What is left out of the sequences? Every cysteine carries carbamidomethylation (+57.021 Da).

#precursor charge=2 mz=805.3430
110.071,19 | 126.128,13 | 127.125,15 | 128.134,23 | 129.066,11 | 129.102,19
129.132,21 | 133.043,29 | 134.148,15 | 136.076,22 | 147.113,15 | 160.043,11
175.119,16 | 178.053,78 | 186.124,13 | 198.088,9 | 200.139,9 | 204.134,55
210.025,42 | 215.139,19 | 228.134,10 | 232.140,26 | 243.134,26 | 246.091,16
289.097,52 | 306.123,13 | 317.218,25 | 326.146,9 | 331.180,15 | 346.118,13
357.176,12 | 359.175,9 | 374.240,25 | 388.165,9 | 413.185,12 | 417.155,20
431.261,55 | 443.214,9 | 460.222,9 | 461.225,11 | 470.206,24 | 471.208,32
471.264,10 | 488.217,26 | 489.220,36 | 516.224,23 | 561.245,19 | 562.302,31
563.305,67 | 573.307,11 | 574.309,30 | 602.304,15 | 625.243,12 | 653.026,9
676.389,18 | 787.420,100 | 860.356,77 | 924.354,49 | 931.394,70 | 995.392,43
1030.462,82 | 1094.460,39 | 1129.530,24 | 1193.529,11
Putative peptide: AGCQVVAPSDMM[+15.9949]DGR
ID confidence: low, 50%
Other contenders: AGCQVVAPSDM[+15.9949]MDGR - low, 50%
The site of the modification is ambiguous.
Protein match: Delta-aminolevulinic acid dehydratase (Alad, P10518)
Position in protein: 160-174
Organism: Mus musculus
Measured neutral mass: 1608.671 Da
Interpreted peaks (best match):
- 1030.462: y10-CH4SO
- 860.356: y8-CH4SO
- 931.394: y9-CH4SO
- 289.097: b3
- 924.354: y8
- 995.392: y9
- 1094.460: y10
- 133.043: immonium C(cam)
- 232.140: y2
- 1129.530: y11-CH4SO
- 516.224: b5
- 417.155: b4
- 561.245: y5-CH4SO
- 175.119: y1
- 625.243: y5
- 1193.529: y11
- 129.066: b2

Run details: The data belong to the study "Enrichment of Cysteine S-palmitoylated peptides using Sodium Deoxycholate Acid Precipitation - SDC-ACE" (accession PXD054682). The study covers Acyrthosiphon pisum and Mus musculus. The sample: material: tissue membrane protein fraction (pooled TMT mix of six tissues); tmt channels: kidney, heart, brain, liver, brown adipose tissue, white adipose tissue (2 replicates each), tissue mixture; extract: SDC-ACE enriched de-palmitoylated peptides; method: TMTpro labelling, high pH RP fractionation, Orbitrap Exploris 480, HCD; fraction: high pH fraction 03. Peptides were generated by digestion with trypsin. The peptide ions were fragmented by HCD.